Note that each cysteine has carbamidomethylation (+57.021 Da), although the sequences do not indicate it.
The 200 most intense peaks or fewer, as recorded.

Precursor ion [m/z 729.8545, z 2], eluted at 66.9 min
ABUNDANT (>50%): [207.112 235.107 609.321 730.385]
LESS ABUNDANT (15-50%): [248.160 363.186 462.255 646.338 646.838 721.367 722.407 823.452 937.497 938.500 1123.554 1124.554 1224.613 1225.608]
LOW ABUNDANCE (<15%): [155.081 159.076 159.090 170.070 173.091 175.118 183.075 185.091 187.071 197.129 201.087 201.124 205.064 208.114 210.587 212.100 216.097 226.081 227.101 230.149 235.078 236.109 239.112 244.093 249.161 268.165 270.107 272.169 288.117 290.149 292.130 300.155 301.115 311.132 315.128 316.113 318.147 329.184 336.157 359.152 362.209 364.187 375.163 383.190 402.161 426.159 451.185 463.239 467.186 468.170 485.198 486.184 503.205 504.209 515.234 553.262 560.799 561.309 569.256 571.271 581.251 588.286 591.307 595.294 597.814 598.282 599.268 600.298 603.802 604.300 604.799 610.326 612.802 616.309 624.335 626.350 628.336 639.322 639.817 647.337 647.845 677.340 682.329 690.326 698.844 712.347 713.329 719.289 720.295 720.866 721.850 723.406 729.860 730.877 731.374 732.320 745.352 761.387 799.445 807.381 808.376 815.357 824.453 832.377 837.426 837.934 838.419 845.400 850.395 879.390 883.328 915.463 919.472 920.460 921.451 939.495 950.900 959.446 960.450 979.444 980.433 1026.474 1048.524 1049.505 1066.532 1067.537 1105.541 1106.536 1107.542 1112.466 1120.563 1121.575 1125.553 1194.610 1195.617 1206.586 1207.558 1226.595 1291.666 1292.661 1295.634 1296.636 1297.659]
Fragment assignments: [(155.081, "int. AT-H2O"), (159.076, "int. TG"), (173.091, "int. AT"), (187.071, "int. GE"), (207.112, "a2"), (208.114, "a2 13C"), (216.097, "int. NT"), (226.081, "int. EN-H2O"), (230.149, "y2-H2O"), (235.107, "b2"), (236.109, "b2 13C"), (244.093, "int. EN"), (248.160, "y2"), (249.161, "y2 13C"), (270.107, "int. TGE-H2O"), (288.117, "int. TGE"), (301.115, "int. GEN"), (318.147, "b3-H2O"), (336.157, "b3"), (362.209, "int. TIF"), (363.186, "y3"), (364.187, "y3 13C"), (375.163, "b4-H2O"), (402.161, "int. TGEN"), (462.255, "y4"), (591.307, "y5-H2O"), (603.802, "y11-H2O++"), (604.300, "y11-NH3++"), (604.799, "y11-NH3++ 13C"), (609.321, "y5"), (610.326, "y5 13C"), (612.802, "y11++"), (639.322, "y12-H2O++"), (719.289, "b7-H2O"), (720.295, "b7-H2O 13C"), (722.407, "y6"), (723.406, "y6 13C"), (729.860, "parent++"), (823.452, "y7"), (824.453, "y7 13C"), (832.377, "b8-H2O"), (850.395, "b8"), (920.460, "y8-NH3"), (937.497, "y8"), (938.500, "y8 13C"), (939.495, "y8 13C2"), (979.444, "b9-H2O"), (980.433, "b9-NH3"), (1048.524, "y9-H2O"), (1049.505, "y9-NH3"), (1066.532, "y9"), (1067.537, "y9 13C"), (1105.541, "y10-H2O"), (1106.536, "y10-NH3"), (1107.542, "y10-NH3 13C"), (1123.554, "y10"), (1124.554, "y10 13C"), (1125.553, "y10 13C2"), (1206.586, "y11-H2O"), (1224.613, "y11"), (1225.608, "y11 13C"), (1295.634, "y12"), (1296.636, "y12 13C")]
Top hit: YATGENTIFVDTK
Est. probability: 99%
Elemental formula: C65H99N15O23 | Error: -6.4 ppm | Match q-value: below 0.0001 | Residues whose order the peaks leave open: T12-K13

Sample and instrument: The sample was obtained from Cricetulus griseus. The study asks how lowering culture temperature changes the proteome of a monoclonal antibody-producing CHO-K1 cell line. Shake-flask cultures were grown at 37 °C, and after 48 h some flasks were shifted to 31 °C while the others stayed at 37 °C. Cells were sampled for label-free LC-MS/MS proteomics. Experimental condition: strain: CHO-K1 (monoclonal antibody producing); material: cells; medium: SFM-II; treatment: temperature shift to 31 °C. Digestion enzyme: trypsin. Mass spectrometer: Orbitrap Eclipse. Fragmentation method: HCD.